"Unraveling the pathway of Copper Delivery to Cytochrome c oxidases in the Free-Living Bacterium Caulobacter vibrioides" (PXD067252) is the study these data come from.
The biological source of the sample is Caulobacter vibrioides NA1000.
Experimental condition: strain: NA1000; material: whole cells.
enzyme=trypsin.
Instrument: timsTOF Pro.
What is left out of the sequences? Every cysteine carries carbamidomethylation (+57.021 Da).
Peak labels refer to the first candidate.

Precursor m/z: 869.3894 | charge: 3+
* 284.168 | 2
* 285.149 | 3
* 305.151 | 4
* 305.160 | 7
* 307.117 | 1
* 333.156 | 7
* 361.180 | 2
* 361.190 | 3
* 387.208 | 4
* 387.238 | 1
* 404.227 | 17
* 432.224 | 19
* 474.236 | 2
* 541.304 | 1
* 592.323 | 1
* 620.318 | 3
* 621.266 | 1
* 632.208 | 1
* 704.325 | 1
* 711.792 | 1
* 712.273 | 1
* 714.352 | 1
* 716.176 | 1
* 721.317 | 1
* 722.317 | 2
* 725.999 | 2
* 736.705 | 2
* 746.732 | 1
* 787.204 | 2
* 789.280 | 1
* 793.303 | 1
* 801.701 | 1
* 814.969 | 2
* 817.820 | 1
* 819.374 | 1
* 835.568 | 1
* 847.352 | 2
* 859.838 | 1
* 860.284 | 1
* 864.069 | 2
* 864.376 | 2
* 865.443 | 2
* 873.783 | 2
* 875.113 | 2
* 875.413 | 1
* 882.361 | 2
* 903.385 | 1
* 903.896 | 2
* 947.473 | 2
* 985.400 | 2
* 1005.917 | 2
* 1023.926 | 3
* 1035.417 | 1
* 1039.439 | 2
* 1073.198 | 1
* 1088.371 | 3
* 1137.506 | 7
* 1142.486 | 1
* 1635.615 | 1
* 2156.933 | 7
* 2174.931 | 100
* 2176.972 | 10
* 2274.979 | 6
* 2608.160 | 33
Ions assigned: y21 2174.931, b5 432.224, a5 404.227, y21-H2O 2156.933, y22^2+ 1137.506, a4 305.160, b4 333.156, y20^2+ 1039.439, y2 284.168, y9^2+ 474.236, y9 947.473, y5 541.304, y16^2+ 903.385, y13-H2O^2+ 711.792, b9 714.352
Hits:
- AGGFVPGGASLHN(+0.98)CMSDHGPDVASHK 0.80
Measured neutral mass: 2605.146 Da